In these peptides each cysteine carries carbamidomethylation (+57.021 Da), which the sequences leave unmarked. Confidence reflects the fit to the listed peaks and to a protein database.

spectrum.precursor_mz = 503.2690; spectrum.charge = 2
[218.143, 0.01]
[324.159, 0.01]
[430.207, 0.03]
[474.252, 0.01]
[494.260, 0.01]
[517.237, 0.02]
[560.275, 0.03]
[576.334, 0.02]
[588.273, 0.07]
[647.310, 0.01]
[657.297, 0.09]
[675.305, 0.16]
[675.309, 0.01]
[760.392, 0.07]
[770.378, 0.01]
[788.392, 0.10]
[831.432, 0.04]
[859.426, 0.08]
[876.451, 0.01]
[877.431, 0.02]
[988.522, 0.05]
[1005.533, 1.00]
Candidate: RASDSASLAK (0.99)
Molecular formula: C40H72N14O16
Calculated monoisotopic mass: 1004.5251 Da
Explained intensity: 93%
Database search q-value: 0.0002
Protein's organism: Caulobacter vibrioides
Explained peaks:
- 576.334: y6
- 430.207: b4
- 517.237: b5 +S
- 588.273: b6 +A
- 675.305: b7 +S
- 788.392: b8 +L
- 859.426: b9 +A
- 657.297: b7-H2O
- 770.378: b8-H2O
- 560.275: a6
- 647.310: a7
- 760.392: a8
- 831.432: a9
- 494.260: prec-H2O^2
- 1005.533: prec

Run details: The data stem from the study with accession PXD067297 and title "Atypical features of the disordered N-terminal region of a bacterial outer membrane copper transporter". Source organism: Caulobacter vibrioides NA1000. Experimental condition: strain: NA1000; medium: PYE. Enzymatic digestion was performed using trypsin. Which instrument? timsTOF Pro.